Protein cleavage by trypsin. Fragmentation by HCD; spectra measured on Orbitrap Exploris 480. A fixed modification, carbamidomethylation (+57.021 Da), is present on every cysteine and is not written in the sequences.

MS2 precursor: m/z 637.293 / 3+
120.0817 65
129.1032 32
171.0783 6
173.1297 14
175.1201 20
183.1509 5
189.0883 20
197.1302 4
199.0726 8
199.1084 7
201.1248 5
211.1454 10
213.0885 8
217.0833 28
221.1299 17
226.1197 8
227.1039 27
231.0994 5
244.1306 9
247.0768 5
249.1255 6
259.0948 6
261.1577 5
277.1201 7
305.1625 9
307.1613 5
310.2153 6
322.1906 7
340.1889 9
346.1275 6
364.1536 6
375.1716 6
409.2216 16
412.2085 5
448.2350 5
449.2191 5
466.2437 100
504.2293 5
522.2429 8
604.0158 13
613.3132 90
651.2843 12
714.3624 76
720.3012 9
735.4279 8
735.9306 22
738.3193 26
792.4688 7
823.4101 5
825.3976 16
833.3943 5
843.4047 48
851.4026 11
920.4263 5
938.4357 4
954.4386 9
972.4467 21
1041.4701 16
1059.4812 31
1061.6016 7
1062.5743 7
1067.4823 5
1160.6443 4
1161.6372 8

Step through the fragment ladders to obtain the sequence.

The neutral mass is 1908.857 Da for the 3+ precursor at m/z 637.293.

y series from the C-terminal end, starting value H2O + H+ (19.018):
y1 175.1201: +156.1023 = R
y2 322.1906: +147.0705 = F
y3 409.2216: +87.0310 = S
y4 466.2437: +57.0221 = G
y5 613.3132: +147.0695 = F
y6 714.3624: +101.0492 = T
y7 843.4047: +129.0423 = E
y8 972.4467: +129.0420 = E
y9 1059.4812: +87.0345 = S
How far from the last y ion to MH+? 850.38 = an unresolved gap

b ions, from the N-terminus, starting at a proton (1.007):
b2 247.0768: +246.0695 = possibly D + M
b3 375.1716: +128.0948 = K
b4 522.2429: +147.0713 = F
b5 651.2843: +129.0414 = E
b6 738.3193: +87.0350 = S
b7 851.4026: +113.0833 = L/I
b8 938.4357: +87.0331 = S
b9 1067.4823: +129.0466 = E

Reading, N- to C-terminus: [246.0695 Da]KFESLSEETFGSFR (unresolved stretches are given as masses). Read L as L or I.

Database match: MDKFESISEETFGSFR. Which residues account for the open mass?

MD accounts for the 246.0695 gap (calc. 246.067).
The peptide's calculated mass is 1908.856 Da.

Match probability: 0.99
Peak annotations:
y1 +R 175.1201
y2 +F 322.1906
y3 +S 409.2216
y4 +G 466.2437
y5 +F 613.3132
y5++ 307.1613
y6 +T 714.3624
y7 +E 843.4047
y8 +E 972.4467
y9 +S 1059.4812
b2 +MD 247.0768
b3 +K 375.1716
b4 +F 522.2429
b5 +E 651.2843
b6 +S 738.3193
b7 +I 851.4026
b8 +S 938.4357
b9 +E 1067.4823
y2-NH3 305.1625
y4-H2O 448.2350
y4-NH3 449.2191
y7-H2O 825.3976
y8-H2O 954.4386
y9-H2O 1041.4701
y14-H2O++ 823.4101
b4-H2O 504.2293
b6-H2O 720.3012
b7-H2O 833.3943
b8-H2O 920.4263
internal-SI-CO 173.1297
internal-ES-CO 189.0883
internal-ES-H2O 199.0726
internal-SI 201.1248
internal-ET-H2O 213.0885
internal-ES 217.0833
internal-TF-CO 221.1299
internal-ET 231.0994
internal-DK 244.1306
internal-TF 249.1255
internal-EE 259.0948
internal-FE 277.1201
internal-SEE 346.1275
internal-FES 364.1536
Imm-F 120.0817